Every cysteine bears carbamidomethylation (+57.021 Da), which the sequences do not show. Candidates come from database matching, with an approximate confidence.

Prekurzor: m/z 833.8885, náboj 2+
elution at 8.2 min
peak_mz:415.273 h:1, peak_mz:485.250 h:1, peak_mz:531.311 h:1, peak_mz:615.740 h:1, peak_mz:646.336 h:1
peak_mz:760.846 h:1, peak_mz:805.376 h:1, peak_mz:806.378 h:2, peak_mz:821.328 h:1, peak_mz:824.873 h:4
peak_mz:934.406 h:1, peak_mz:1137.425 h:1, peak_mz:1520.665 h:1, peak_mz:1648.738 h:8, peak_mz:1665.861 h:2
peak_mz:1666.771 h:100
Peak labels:
531.311 → y5+
646.336 → y6+ +D
805.376 → b8+
934.406 → b9+ +E
1520.665 → b15+
760.846 → b15++
824.873 → precursor-H2O++
1666.771 → precursor+
Best match: KNTASSESESDLGVN[+0.9840]K
Confidence: probable, 85%
Formula: C66H111N19O31 | Error: -4.1 ppm | Matched intensity: 87% | Backbone bonds with an ion: 5 of 15 | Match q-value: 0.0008 | Protein: Cylicin-1 (Cylc1, A0A1B0GR13) | Position in protein: 488-503 | Measured neutral mass: 1665.762 Da

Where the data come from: The sample was prepared from Mus musculus. Proteolytic enzyme: trypsin.